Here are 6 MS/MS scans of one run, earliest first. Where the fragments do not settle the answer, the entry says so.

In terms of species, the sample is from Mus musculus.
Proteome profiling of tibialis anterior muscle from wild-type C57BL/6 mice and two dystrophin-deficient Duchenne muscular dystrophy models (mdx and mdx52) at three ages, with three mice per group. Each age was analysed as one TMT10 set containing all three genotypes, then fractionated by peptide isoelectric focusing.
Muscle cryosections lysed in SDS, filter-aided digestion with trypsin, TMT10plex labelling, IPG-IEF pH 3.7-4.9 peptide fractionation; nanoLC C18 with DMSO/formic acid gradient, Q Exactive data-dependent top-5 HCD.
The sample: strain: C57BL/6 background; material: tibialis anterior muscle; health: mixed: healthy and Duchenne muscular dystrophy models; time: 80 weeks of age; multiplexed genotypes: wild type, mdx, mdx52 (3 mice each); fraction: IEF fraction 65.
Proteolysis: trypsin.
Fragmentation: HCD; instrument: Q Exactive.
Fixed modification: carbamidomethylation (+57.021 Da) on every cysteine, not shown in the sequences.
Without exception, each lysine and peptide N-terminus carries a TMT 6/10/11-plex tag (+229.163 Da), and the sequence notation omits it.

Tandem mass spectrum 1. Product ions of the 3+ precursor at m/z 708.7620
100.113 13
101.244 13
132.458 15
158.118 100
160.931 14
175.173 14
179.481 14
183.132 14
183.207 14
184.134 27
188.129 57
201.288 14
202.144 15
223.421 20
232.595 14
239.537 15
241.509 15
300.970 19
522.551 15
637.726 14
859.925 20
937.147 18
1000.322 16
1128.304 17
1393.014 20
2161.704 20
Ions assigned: no ion series assigned
Top candidate: no reliable match

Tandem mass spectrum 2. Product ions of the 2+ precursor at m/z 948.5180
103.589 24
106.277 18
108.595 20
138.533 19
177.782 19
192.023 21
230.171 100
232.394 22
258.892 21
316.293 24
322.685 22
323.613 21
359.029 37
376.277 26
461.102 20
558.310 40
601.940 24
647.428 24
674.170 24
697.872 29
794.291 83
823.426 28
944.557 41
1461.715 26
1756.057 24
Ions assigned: 376.28 y1+ | 647.43 y4+ | 944.56 y7+ | 558.31 b3+ | 823.43 b5+ | 230.17 cleaved tag
Top candidate: AQEHQEPAESALK
Probability correct: 90%
Error: +3.2 ppm
Protein match: Ubiquinone biosynthesis O-methyltransferase, mitochondrial (Coq3, Q8BMS4)

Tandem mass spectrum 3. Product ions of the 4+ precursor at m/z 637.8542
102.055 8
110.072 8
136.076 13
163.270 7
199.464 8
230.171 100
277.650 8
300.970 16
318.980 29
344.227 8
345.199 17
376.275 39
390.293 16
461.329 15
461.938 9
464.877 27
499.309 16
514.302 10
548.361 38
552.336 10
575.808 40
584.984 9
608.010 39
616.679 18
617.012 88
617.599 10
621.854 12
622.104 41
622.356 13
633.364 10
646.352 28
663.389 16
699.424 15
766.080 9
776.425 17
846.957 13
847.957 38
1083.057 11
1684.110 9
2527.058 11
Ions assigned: no ion series assigned
Top candidate: unknown

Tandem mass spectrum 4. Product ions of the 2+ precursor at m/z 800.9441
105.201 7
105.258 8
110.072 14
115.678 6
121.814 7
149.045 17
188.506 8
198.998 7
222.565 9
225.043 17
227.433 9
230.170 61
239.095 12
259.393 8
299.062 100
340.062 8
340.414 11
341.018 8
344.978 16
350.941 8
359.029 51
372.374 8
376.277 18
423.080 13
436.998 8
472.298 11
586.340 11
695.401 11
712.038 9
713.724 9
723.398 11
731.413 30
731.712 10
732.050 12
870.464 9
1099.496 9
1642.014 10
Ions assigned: 376.28 y1+ | 731.41 y4+ | 472.30 b2+ | 586.34 b3+ | 723.40 b4+ | 870.46 b5+ | 695.40 a4+ | 110.07 imm H | 230.17 cleaved tag
Top candidate: ELNHFPEEK
Probability correct: 99%
Error: +4.6 ppm
Protein match: Ferrochelatase, mitochondrial (Fech, P22315)

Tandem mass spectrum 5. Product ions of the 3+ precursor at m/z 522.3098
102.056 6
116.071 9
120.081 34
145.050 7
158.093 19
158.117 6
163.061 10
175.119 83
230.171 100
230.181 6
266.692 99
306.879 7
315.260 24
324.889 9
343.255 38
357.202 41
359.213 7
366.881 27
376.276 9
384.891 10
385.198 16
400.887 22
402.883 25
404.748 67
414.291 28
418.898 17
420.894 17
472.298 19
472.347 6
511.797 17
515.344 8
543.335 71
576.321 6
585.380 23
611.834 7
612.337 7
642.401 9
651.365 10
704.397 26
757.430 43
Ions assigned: 175.12 y1+ | 266.69 y2++ | 404.75 y4++ | 511.80 y6++ | 576.32 y7++ | 611.83 y8++ | 343.26 b1+ | 414.29 b2+ | 543.34 b3+ | 642.40 b4+ | 757.43 b5+ | 158.09 y1-NH3+ | 315.26 a1+ | 515.34 a3+ | 102.06 imm E | 120.08 imm F | 230.17 cleaved tag | 612.34 y8++ isotope
Top candidate: IAEVDFEKR
Probability correct: 99%
Error: +3.1 ppm
Protein match: DnaJ homolog subfamily C member 7 (Dnajc7, Q9QYI3)

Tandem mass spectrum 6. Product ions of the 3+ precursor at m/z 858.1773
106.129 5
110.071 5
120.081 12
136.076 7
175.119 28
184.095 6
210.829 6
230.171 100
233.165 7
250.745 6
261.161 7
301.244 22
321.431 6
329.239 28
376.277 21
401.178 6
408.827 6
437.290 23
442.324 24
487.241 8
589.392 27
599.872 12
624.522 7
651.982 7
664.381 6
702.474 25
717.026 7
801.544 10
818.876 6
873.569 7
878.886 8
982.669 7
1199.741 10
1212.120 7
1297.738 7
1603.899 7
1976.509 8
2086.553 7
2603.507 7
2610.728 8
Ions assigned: 175.12 y1+ | 873.57 y5+ | 437.29 y5++ | 599.87 y8++ | 329.24 b1+ | 442.32 b2+ | 589.39 b3+ | 702.47 b4+ | 801.54 b5+ | 301.24 a1+ | 233.17 int. IF-CO | 261.16 int. IF | 120.08 imm F | 230.17 cleaved tag
Top candidate: VIFIVTAGETNPLDKEVLR
Probability correct: 90%
Error: +2.3 ppm
Protein match: Collagen alpha-5(VI) chain (Col6a5, A6H584)